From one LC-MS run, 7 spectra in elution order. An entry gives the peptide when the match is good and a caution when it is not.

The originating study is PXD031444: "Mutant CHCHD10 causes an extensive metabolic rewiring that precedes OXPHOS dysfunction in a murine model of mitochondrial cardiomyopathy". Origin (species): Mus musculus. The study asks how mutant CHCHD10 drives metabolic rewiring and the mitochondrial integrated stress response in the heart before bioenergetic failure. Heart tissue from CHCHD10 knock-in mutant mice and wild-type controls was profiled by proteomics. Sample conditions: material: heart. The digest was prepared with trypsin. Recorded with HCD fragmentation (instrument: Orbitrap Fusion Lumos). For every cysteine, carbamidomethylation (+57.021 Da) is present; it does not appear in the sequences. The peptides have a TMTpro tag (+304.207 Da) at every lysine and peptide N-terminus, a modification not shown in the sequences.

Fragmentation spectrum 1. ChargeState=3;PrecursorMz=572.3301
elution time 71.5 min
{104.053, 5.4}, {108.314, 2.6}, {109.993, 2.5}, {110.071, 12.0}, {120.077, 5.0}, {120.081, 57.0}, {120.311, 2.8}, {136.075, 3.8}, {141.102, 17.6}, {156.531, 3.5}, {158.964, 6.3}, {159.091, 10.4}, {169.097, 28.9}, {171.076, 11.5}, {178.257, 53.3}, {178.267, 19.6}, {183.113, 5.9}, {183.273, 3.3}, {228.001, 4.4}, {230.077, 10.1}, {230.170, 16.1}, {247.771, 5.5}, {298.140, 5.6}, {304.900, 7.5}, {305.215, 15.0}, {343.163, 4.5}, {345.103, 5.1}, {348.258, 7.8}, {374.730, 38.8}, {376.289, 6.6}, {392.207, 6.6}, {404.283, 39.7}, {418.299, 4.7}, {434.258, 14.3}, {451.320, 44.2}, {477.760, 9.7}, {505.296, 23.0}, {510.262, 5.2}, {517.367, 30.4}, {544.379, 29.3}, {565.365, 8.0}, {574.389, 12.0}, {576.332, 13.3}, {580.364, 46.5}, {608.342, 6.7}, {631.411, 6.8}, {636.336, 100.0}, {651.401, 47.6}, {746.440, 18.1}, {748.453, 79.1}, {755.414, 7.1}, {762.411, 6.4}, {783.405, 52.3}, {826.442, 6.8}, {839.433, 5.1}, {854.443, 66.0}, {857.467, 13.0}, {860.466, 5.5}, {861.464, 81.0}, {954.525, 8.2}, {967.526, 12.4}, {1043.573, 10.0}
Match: EAMFALPAEK - 0.99
Molecular formula: C66[13C]14H129N13[15N]4O21S; Mass error: +3.7 ppm; Matched intensity: 56%; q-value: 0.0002
Fragment ions:
{104.053, 5.4} "imm. M", {108.314, 2.6} "unassigned", {109.993, 2.5} "unassigned", {110.071, 12.0} "unassigned", {120.077, 5.0} "unassigned", {120.081, 57.0} "imm. F", {120.311, 2.8} "unassigned", {136.075, 3.8} "unassigned", {141.102, 17.6} "PA-CO internal", {156.531, 3.5} "unassigned", {158.964, 6.3} "unassigned", {159.091, 10.4} "unassigned", {169.097, 28.9} "PA internal", {171.076, 11.5} "unassigned", {178.257, 53.3} "unassigned", {178.267, 19.6} "unassigned", {183.113, 5.9} "unassigned", {183.273, 3.3} "unassigned", {228.001, 4.4} "unassigned", {230.077, 10.1} "unassigned", {230.170, 16.1} "unassigned", {247.771, 5.5} "unassigned", {298.140, 5.6} "PAE internal", {304.900, 7.5} "unassigned", {305.215, 15.0} "intact tag", {343.163, 4.5} "unassigned", {345.103, 5.1} "unassigned", {348.258, 7.8} "unassigned", {374.730, 38.8} "y4 2+", {376.289, 6.6} "unassigned", {392.207, 6.6} "unassigned", {404.283, 39.7} "unassigned", {418.299, 4.7} "unassigned", {434.258, 14.3} "b1", {451.320, 44.2} "y1", {477.760, 9.7} "unassigned", {505.296, 23.0} "b2", {510.262, 5.2} "unassigned", {517.367, 30.4} "unassigned", {544.379, 29.3} "unassigned", {565.365, 8.0} "unassigned", {574.389, 12.0} "unassigned", {576.332, 13.3} "unassigned", {580.364, 46.5} "y2", {608.342, 6.7} "a3", {631.411, 6.8} "unassigned", {636.336, 100.0} "b3", {651.401, 47.6} "y3", {746.440, 18.1} "unassigned", {748.453, 79.1} "y4", {755.414, 7.1} "a4", {762.411, 6.4} "unassigned", {783.405, 52.3} "b4", {826.442, 6.8} "a5", {839.433, 5.1} "unassigned", {854.443, 66.0} "b5", {857.467, 13.0} "unassigned", {860.466, 5.5} "unassigned", {861.464, 81.0} "unassigned", {954.525, 8.2} "unassigned", {967.526, 12.4} "b6", {1043.573, 10.0} "unassigned"

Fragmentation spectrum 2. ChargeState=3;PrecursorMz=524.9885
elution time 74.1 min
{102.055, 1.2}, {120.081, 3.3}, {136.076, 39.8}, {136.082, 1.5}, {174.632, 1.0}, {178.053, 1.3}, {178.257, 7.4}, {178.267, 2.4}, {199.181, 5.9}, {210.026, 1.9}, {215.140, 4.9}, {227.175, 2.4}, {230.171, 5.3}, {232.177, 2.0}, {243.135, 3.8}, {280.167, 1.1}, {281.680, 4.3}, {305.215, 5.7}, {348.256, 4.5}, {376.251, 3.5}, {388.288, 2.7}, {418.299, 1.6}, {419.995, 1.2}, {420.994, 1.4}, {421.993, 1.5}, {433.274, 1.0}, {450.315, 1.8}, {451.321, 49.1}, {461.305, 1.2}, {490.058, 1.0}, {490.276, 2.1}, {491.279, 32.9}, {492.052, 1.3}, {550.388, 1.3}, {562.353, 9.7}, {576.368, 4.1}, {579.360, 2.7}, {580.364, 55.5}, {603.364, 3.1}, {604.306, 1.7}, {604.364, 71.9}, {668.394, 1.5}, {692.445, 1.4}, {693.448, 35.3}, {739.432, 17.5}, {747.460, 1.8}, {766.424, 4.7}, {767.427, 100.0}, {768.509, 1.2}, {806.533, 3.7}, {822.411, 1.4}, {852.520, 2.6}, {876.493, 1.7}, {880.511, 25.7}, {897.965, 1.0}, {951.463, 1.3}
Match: ADLYILEK - 0.99
Molecular formula: C61[13C]14H123N11[15N]4O20; Mass error: +1.1 ppm; Matched intensity: 88%; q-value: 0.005
Fragment ions:
{102.055, 1.2} "imm. E", {120.081, 3.3} "unassigned", {136.076, 39.8} "imm. Y", {136.082, 1.5} "unassigned", {174.632, 1.0} "unassigned", {178.053, 1.3} "unassigned", {178.257, 7.4} "unassigned", {178.267, 2.4} "unassigned", {199.181, 5.9} "IL-CO internal", {210.026, 1.9} "unassigned", {215.140, 4.9} "LE-CO internal", {227.175, 2.4} "IL internal", {230.171, 5.3} "unassigned", {232.177, 2.0} "unassigned", {243.135, 3.8} "LE internal", {280.167, 1.1} "unassigned", {281.680, 4.3} "y2-H2O 2+", {305.215, 5.7} "intact tag", {348.256, 4.5} "a1", {376.251, 3.5} "b1", {388.288, 2.7} "unassigned", {418.299, 1.6} "unassigned", {419.995, 1.2} "unassigned", {420.994, 1.4} "unassigned", {421.993, 1.5} "unassigned", {433.274, 1.0} "unassigned", {450.315, 1.8} "unassigned", {451.321, 49.1} "y1", {461.305, 1.2} "unassigned", {490.058, 1.0} "unassigned", {490.276, 2.1} "unassigned", {491.279, 32.9} "b2", {492.052, 1.3} "unassigned", {550.388, 1.3} "unassigned", {562.353, 9.7} "y2-H2O", {576.368, 4.1} "a3", {579.360, 2.7} "unassigned", {580.364, 55.5} "y2", {603.364, 3.1} "unassigned", {604.306, 1.7} "unassigned", {604.364, 71.9} "b3", {668.394, 1.5} "unassigned", {692.445, 1.4} "unassigned", {693.448, 35.3} "y3", {739.432, 17.5} "a4", {747.460, 1.8} "unassigned", {766.424, 4.7} "unassigned", {767.427, 100.0} "b4", {768.509, 1.2} "unassigned", {806.533, 3.7} "y4", {822.411, 1.4} "unassigned", {852.520, 2.6} "a5", {876.493, 1.7} "unassigned", {880.511, 25.7} "b5", {897.965, 1.0} "unassigned", {951.463, 1.3} "unassigned"

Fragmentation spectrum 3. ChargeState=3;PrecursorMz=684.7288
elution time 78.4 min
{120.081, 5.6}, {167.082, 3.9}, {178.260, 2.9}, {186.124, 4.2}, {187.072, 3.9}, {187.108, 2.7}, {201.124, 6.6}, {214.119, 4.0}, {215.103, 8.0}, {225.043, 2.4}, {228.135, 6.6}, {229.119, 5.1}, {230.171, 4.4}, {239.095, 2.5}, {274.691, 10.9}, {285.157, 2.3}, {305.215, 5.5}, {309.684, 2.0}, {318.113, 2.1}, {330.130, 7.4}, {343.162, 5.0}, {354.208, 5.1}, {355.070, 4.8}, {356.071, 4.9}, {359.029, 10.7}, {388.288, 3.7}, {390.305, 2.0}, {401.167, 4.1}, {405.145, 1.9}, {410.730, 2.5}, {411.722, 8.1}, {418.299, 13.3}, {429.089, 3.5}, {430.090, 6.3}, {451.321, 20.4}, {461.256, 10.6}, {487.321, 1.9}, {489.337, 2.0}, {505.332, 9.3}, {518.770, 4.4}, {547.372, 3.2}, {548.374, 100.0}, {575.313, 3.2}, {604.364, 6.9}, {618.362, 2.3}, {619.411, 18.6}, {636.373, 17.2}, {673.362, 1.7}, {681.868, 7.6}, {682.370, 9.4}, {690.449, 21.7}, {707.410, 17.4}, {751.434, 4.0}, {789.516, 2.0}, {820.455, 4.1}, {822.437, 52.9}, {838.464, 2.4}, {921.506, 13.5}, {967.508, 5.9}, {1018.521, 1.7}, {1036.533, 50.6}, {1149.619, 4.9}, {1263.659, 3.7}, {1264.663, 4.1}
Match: ISMADVDLNVAAPK - 0.99
Molecular formula: C78[13C]14H156N18[15N]4O27S; Mass error: +3.1 ppm; Matched intensity: 76%; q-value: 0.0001
Fragment ions:
{120.081, 5.6} "unassigned", {167.082, 3.9} "unassigned", {178.260, 2.9} "unassigned", {186.124, 4.2} "NV-CO internal", {187.072, 3.9} "AD internal", {187.108, 2.7} "DV-CO internal", {201.124, 6.6} "DL-CO internal", {214.119, 4.0} "NV internal", {215.103, 8.0} "DV internal", {225.043, 2.4} "unassigned", {228.135, 6.6} "LN internal", {229.119, 5.1} "DL internal", {230.171, 4.4} "unassigned", {239.095, 2.5} "unassigned", {274.691, 10.9} "y2 2+", {285.157, 2.3} "NVA internal", {305.215, 5.5} "intact tag", {309.684, 2.0} "unassigned", {318.113, 2.1} "MAD internal", {330.130, 7.4} "DVD internal", {343.162, 5.0} "DLN internal", {354.208, 5.1} "unassigned", {355.070, 4.8} "unassigned", {356.071, 4.9} "unassigned", {359.029, 10.7} "unassigned", {388.288, 3.7} "unassigned", {390.305, 2.0} "a1", {401.167, 4.1} "ADVD internal", {405.145, 1.9} "SMAD internal", {410.730, 2.5} "unassigned", {411.722, 8.1} "unassigned", {418.299, 13.3} "b1", {429.089, 3.5} "unassigned", {430.090, 6.3} "unassigned", {451.321, 20.4} "y1", {461.256, 10.6} "unassigned", {487.321, 1.9} "b2-H2O", {489.337, 2.0} "unassigned", {505.332, 9.3} "b2", {518.770, 4.4} "unassigned", {547.372, 3.2} "unassigned", {548.374, 100.0} "y2", {575.313, 3.2} "unassigned", {604.364, 6.9} "unassigned", {618.362, 2.3} "b3-H2O", {619.411, 18.6} "y3", {636.373, 17.2} "b3", {673.362, 1.7} "unassigned", {681.868, 7.6} "unassigned", {682.370, 9.4} "unassigned", {690.449, 21.7} "y4", {707.410, 17.4} "b4", {751.434, 4.0} "unassigned", {789.516, 2.0} "y5", {820.455, 4.1} "unassigned", {822.437, 52.9} "b5", {838.464, 2.4} "unassigned", {921.506, 13.5} "b6", {967.508, 5.9} "unassigned", {1018.521, 1.7} "b7-H2O", {1036.533, 50.6} "b7", {1149.619, 4.9} "b8", {1263.659, 3.7} "b9", {1264.663, 4.1} "b9 isotope"

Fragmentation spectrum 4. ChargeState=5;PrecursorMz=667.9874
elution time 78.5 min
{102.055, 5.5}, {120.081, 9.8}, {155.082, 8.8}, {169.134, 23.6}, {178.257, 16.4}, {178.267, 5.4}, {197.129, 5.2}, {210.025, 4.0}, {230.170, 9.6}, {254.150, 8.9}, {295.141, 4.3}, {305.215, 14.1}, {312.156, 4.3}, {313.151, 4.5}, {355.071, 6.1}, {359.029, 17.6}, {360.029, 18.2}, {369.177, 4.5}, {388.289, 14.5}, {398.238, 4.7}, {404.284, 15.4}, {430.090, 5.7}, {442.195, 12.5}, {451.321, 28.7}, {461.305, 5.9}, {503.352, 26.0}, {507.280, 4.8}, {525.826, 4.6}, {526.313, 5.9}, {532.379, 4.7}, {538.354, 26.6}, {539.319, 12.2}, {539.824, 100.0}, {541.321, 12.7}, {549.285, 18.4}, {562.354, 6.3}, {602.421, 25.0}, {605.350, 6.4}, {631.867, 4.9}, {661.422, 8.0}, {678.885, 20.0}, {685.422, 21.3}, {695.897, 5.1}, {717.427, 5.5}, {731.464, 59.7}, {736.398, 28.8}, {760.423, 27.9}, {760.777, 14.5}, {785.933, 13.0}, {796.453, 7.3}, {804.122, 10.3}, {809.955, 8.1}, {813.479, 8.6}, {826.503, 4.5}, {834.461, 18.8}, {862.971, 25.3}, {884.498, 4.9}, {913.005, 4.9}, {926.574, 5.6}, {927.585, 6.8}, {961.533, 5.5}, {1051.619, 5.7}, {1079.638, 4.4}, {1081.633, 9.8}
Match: EDPKPSQEVVKEMIQFSK - 0.99
Molecular formula: C125[13C]28H251N27[15N]8O43S; Mass error: +1.6 ppm; Matched intensity: 41%; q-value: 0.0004
Fragment ions:
{102.055, 5.5} "imm. E", {120.081, 9.8} "imm. F", {155.082, 8.8} "unassigned", {169.134, 23.6} "unassigned", {178.257, 16.4} "unassigned", {178.267, 5.4} "unassigned", {197.129, 5.2} "unassigned", {210.025, 4.0} "unassigned", {230.170, 9.6} "unassigned", {254.150, 8.9} "unassigned", {295.141, 4.3} "PSQ-H2O internal", {305.215, 14.1} "intact tag", {312.156, 4.3} "unassigned", {313.151, 4.5} "PSQ internal", {355.071, 6.1} "unassigned", {359.029, 17.6} "unassigned", {360.029, 18.2} "unassigned", {369.177, 4.5} "unassigned", {388.289, 14.5} "unassigned", {398.238, 4.7} "y4-H2O 2+", {404.284, 15.4} "unassigned", {430.090, 5.7} "unassigned", {442.195, 12.5} "PSQE internal", {451.321, 28.7} "y1", {461.305, 5.9} "unassigned", {503.352, 26.0} "unassigned", {507.280, 4.8} "unassigned", {525.826, 4.6} "unassigned", {526.313, 5.9} "unassigned", {532.379, 4.7} "unassigned", {538.354, 26.6} "y2", {539.319, 12.2} "unassigned", {539.824, 100.0} "b4 2+", {541.321, 12.7} "unassigned", {549.285, 18.4} "b2", {562.354, 6.3} "unassigned", {602.421, 25.0} "unassigned", {605.350, 6.4} "unassigned", {631.867, 4.9} "b6 2+", {661.422, 8.0} "VKE internal", {678.885, 20.0} "unassigned", {685.422, 21.3} "y3", {695.897, 5.1} "b7 2+", {717.427, 5.5} "b11 3+", {731.464, 59.7} "unassigned", {736.398, 28.8} "unassigned", {760.423, 27.9} "b8 2+", {760.777, 14.5} "unassigned", {785.933, 13.0} "unassigned", {796.453, 7.3} "y4-NH3", {804.122, 10.3} "b13 3+", {809.955, 8.1} "b9 2+", {813.479, 8.6} "y4", {826.503, 4.5} "unassigned", {834.461, 18.8} "unassigned", {862.971, 25.3} "unassigned", {884.498, 4.9} "b15 3+", {913.005, 4.9} "unassigned", {926.574, 5.6} "y5", {927.585, 6.8} "unassigned", {961.533, 5.5} "unassigned", {1051.619, 5.7} "unassigned", {1079.638, 4.4} "unassigned", {1081.633, 9.8} "unassigned"

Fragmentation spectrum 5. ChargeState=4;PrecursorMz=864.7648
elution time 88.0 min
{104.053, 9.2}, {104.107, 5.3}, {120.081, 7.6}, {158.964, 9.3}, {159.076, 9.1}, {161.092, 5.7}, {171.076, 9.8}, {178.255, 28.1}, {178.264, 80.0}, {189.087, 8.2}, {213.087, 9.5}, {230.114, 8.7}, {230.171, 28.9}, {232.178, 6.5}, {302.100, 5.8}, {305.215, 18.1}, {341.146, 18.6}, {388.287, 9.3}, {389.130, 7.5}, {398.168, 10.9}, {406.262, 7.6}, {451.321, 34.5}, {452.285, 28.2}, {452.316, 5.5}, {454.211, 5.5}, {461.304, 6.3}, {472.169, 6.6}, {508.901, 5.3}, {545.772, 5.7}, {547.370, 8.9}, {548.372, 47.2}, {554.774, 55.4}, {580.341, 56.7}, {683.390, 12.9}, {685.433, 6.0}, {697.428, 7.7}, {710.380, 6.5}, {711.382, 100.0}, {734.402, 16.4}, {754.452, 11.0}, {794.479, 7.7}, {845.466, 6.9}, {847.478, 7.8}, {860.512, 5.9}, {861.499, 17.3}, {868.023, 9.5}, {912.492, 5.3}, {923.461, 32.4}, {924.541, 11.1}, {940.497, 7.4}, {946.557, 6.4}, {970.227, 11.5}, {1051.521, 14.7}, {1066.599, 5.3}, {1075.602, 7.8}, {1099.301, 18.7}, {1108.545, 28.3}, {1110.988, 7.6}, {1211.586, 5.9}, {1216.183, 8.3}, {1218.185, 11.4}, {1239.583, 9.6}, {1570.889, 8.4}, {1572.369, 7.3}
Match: TVGGDLVEKVDLIDKFEHPK - 0.99
Molecular formula: C133[13C]28H263N29[15N]8O44; Mass error: +3.4 ppm; Matched intensity: 24%; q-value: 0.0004
Fragment ions:
{104.053, 9.2} "unassigned", {104.107, 5.3} "unassigned", {120.081, 7.6} "imm. F", {158.964, 9.3} "unassigned", {159.076, 9.1} "unassigned", {161.092, 5.7} "unassigned", {171.076, 9.8} "unassigned", {178.255, 28.1} "unassigned", {178.264, 80.0} "unassigned", {189.087, 8.2} "unassigned", {213.087, 9.5} "unassigned", {230.114, 8.7} "unassigned", {230.171, 28.9} "unassigned", {232.178, 6.5} "unassigned", {302.100, 5.8} "unassigned", {305.215, 18.1} "intact tag", {341.146, 18.6} "unassigned", {388.287, 9.3} "unassigned", {389.130, 7.5} "unassigned", {398.168, 10.9} "unassigned", {406.262, 7.6} "b1", {451.321, 34.5} "y1", {452.285, 28.2} "unassigned", {452.316, 5.5} "unassigned", {454.211, 5.5} "unassigned", {461.304, 6.3} "unassigned", {472.169, 6.6} "unassigned", {508.901, 5.3} "unassigned", {545.772, 5.7} "unassigned", {547.370, 8.9} "unassigned", {548.372, 47.2} "y2", {554.774, 55.4} "unassigned", {580.341, 56.7} "unassigned", {683.390, 12.9} "unassigned", {685.433, 6.0} "y3", {697.428, 7.7} "y6 2+", {710.380, 6.5} "unassigned", {711.382, 100.0} "unassigned", {734.402, 16.4} "b5", {754.452, 11.0} "b9 2+", {794.479, 7.7} "y12 3+", {845.466, 6.9} "unassigned", {847.478, 7.8} "b6", {860.512, 5.9} "precursor-NH3 4+", {861.499, 17.3} "b11 2+", {868.023, 9.5} "y9 2+", {912.492, 5.3} "unassigned", {923.461, 32.4} "unassigned", {924.541, 11.1} "b17 3+", {940.497, 7.4} "unassigned", {946.557, 6.4} "b7", {970.227, 11.5} "b18 3+", {1051.521, 14.7} "unassigned", {1066.599, 5.3} "unassigned", {1075.602, 7.8} "b8", {1099.301, 18.7} "unassigned", {1108.545, 28.3} "unassigned", {1110.988, 7.6} "unassigned", {1211.586, 5.9} "unassigned", {1216.183, 8.3} "unassigned", {1218.185, 11.4} "unassigned", {1239.583, 9.6} "unassigned", {1570.889, 8.4} "unassigned", {1572.369, 7.3} "unassigned"

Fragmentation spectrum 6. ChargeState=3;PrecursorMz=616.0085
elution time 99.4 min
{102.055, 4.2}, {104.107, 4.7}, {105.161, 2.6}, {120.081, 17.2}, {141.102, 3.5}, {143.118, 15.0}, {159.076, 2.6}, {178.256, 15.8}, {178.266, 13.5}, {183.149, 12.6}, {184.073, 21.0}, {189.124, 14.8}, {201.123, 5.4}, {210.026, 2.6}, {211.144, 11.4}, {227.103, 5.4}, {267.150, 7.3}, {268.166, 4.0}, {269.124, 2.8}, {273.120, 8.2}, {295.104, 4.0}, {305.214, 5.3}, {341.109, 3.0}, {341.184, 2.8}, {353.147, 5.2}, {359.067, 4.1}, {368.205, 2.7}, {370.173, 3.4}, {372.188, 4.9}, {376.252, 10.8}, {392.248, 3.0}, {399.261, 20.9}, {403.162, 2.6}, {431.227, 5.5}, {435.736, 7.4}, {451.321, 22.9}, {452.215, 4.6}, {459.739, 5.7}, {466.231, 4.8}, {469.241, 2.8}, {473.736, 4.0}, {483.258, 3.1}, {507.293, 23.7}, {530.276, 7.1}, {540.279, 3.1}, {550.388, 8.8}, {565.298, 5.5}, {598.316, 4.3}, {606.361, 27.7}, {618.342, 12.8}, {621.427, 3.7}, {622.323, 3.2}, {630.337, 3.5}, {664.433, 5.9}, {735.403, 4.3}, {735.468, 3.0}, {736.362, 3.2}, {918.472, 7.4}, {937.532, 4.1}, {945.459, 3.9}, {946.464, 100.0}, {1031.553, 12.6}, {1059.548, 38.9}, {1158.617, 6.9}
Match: AMVENGGLVTGNPLGI - 0.90
Molecular formula: C74[13C]7H137N19[15N]2O25S; Mass error: +2.5 ppm; Matched intensity: 52%; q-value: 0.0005
Fragment ions:
{102.055, 4.2} "imm. E", {104.107, 4.7} "unassigned", {105.161, 2.6} "unassigned", {120.081, 17.2} "unassigned", {141.102, 3.5} "unassigned", {143.118, 15.0} "unassigned", {159.076, 2.6} "TG internal", {178.256, 15.8} "unassigned", {178.266, 13.5} "unassigned", {183.149, 12.6} "PL-CO internal", {184.073, 21.0} "unassigned", {189.124, 14.8} "y2", {201.123, 5.4} "VT internal", {210.026, 2.6} "unassigned", {211.144, 11.4} "PL internal", {227.103, 5.4} "unassigned", {267.150, 7.3} "unassigned", {268.166, 4.0} "PLG internal", {269.124, 2.8} "GNP internal", {273.120, 8.2} "TGN internal", {295.104, 4.0} "unassigned", {305.214, 5.3} "intact tag", {341.109, 3.0} "unassigned", {341.184, 2.8} "unassigned", {353.147, 5.2} "unassigned", {359.067, 4.1} "unassigned", {368.205, 2.7} "unassigned", {370.173, 3.4} "TGNP internal", {372.188, 4.9} "VTGN internal", {376.252, 10.8} "b1", {392.248, 3.0} "unassigned", {399.261, 20.9} "y4", {403.162, 2.6} "unassigned", {431.227, 5.5} "unassigned", {435.736, 7.4} "unassigned", {451.321, 22.9} "unassigned", {452.215, 4.6} "unassigned", {459.739, 5.7} "unassigned", {466.231, 4.8} "unassigned", {469.241, 2.8} "unassigned", {473.736, 4.0} "unassigned", {483.258, 3.1} "unassigned", {507.293, 23.7} "b2", {530.276, 7.1} "unassigned", {540.279, 3.1} "unassigned", {550.388, 8.8} "unassigned", {565.298, 5.5} "unassigned", {598.316, 4.3} "unassigned", {606.361, 27.7} "b3", {618.342, 12.8} "unassigned", {621.427, 3.7} "unassigned", {622.323, 3.2} "unassigned", {630.337, 3.5} "unassigned", {664.433, 5.9} "unassigned", {735.403, 4.3} "b4", {735.468, 3.0} "unassigned", {736.362, 3.2} "unassigned", {918.472, 7.4} "unassigned", {937.532, 4.1} "unassigned", {945.459, 3.9} "unassigned", {946.464, 100.0} "b7-NH3", {1031.553, 12.6} "unassigned", {1059.548, 38.9} "b8-NH3", {1158.617, 6.9} "b9-NH3"

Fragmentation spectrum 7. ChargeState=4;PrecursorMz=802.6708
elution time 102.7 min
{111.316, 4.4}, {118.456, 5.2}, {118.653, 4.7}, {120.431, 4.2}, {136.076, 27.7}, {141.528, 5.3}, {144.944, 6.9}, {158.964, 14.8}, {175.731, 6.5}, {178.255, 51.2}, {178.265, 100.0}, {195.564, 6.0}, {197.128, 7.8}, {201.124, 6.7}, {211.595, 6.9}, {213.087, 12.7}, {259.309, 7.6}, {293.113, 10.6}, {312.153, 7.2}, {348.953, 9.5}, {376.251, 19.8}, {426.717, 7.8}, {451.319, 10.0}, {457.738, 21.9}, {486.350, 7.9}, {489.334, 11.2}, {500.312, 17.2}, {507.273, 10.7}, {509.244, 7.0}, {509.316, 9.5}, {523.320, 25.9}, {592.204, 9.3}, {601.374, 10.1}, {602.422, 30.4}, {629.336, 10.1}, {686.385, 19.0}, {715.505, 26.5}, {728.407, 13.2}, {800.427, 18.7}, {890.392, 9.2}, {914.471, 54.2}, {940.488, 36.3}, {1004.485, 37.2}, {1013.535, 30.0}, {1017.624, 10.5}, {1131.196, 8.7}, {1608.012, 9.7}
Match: ALLLSQSLAEGCVESLEVPDVAVSNM(ox)R - 0.60
Fragment ions:
{111.316, 4.4} "unassigned", {118.456, 5.2} "unassigned", {118.653, 4.7} "unassigned", {120.431, 4.2} "unassigned", {136.076, 27.7} "unassigned", {141.528, 5.3} "unassigned", {144.944, 6.9} "unassigned", {158.964, 14.8} "unassigned", {175.731, 6.5} "unassigned", {178.255, 51.2} "unassigned", {178.265, 100.0} "unassigned", {195.564, 6.0} "unassigned", {197.128, 7.8} "unassigned", {201.124, 6.7} "unassigned", {211.595, 6.9} "unassigned", {213.087, 12.7} "unassigned", {259.309, 7.6} "unassigned", {293.113, 10.6} "unassigned", {312.153, 7.2} "unassigned", {348.953, 9.5} "unassigned", {376.251, 19.8} "b1", {426.717, 7.8} "unassigned", {451.319, 10.0} "unassigned", {457.738, 21.9} "unassigned", {486.350, 7.9} "unassigned", {489.334, 11.2} "b2", {500.312, 17.2} "unassigned", {507.273, 10.7} "unassigned", {509.244, 7.0} "unassigned", {509.316, 9.5} "unassigned", {523.320, 25.9} "unassigned", {592.204, 9.3} "unassigned", {601.374, 10.1} "unassigned", {602.422, 30.4} "b3", {629.336, 10.1} "y6-CH4SO", {686.385, 19.0} "unassigned", {715.505, 26.5} "b4", {728.407, 13.2} "y7-CH4SO", {800.427, 18.7} "unassigned", {890.392, 9.2} "unassigned", {914.471, 54.2} "unassigned", {940.488, 36.3} "y9-CH4SO", {1004.485, 37.2} "y9", {1013.535, 30.0} "unassigned", {1017.624, 10.5} "b7", {1131.196, 8.7} "unassigned", {1608.012, 9.7} "unassigned"